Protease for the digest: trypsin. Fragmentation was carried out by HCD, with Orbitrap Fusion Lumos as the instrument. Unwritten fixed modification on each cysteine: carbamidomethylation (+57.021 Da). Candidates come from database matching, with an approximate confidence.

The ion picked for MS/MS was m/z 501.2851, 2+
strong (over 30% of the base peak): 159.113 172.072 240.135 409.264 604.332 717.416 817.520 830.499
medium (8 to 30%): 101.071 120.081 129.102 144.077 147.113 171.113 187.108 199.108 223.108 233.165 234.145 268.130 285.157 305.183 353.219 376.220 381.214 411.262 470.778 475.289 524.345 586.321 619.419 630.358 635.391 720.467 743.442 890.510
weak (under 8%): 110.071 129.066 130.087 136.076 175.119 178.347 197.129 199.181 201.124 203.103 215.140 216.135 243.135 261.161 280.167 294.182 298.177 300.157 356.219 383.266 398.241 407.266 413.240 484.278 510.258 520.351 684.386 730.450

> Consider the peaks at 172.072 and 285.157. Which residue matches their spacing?
Taking the difference yields 113.085, in agreement with leucine or isoleucine (L/I), residue mass 113.084.

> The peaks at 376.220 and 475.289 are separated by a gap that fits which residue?
The difference is 99.069, which corresponds to valine (V), residue mass 99.068.

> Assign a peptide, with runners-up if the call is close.
1. (carb)-QLLEVAASK, fairly high

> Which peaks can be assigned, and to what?
101.071  immonium Q
129.102  y1-18
130.087  y1-17
144.077  a1
147.113  y1
171.113  int VA
172.072  b1
215.140  int LE-28
216.135  y2-18
234.145  y2
243.135  int LE
268.130  b2-17
285.157  b2
300.157  int EVA
305.183  y3
356.219  int LLE
376.220  y4
381.214  b3-17
398.241  b3
413.240  int LEVA
475.289  y5
510.258  b4-17
586.321  y6-18
604.332  y6
717.416  y7
830.499  y8

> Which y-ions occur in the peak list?
y1, y2, y3, y4, y5, y6, y7 and y8.

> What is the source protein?
Acyl-CoA-binding domain-containing protein 6 (ACBP6, P57752), residues 81 to 89.

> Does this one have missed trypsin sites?
Missed sites: 0.